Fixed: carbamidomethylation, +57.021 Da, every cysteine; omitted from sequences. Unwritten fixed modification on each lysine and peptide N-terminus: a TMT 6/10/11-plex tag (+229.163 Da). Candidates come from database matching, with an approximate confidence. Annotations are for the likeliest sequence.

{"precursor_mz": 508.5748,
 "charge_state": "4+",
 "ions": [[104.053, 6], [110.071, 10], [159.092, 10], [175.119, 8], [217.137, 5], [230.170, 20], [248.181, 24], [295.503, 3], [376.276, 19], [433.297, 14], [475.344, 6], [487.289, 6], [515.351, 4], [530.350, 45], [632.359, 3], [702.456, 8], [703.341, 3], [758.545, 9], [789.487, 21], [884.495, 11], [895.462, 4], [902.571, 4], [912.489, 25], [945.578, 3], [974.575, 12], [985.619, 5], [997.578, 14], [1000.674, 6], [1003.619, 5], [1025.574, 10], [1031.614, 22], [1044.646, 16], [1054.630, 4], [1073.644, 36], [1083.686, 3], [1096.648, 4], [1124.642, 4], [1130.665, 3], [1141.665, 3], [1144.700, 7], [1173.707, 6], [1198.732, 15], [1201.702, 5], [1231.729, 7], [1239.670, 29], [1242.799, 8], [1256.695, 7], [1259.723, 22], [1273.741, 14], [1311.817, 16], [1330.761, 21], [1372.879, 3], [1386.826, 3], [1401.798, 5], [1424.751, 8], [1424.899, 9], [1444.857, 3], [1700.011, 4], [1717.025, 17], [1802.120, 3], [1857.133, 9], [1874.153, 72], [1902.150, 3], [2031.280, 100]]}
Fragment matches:
| m/z | ion |
|---|---|
| 175.119 | y1 |
| 758.545 | y4 |
| 1000.674 | y6 |
| 1242.799 | y8 |
| 1444.857 | y10 |
| 789.487 | b3 |
| 902.571 | b4 |
| 1031.614 | b5 |
| 1144.700 | b6 |
| 1273.741 | b7 |
| 1386.826 | b8 |
| 515.351 | y2-NH3 |
| 1003.619 | a5 |
| 2031.280 | prec |
| 230.170 | tag ion |
Peptide call: KSDLEIELLKR, probability 99%
Modifications: only the fixed ones
Chemical formula: C83[13C]12H166N19[15N]3O25
Precursor error: -0.4 ppm
Matched intensity: 29%
Backbone bonds with an ion: 8 of 10
Protein's organism: Homo sapiens

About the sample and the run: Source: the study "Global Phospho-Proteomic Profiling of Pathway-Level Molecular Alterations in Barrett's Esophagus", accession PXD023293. The sample material stems from Homo sapiens. Proteins were proteolysed with trypsin. Instrument of acquisition: Q Exactive HF-X. Fragments with a clear isotope pattern were recalculated as singly charged ions.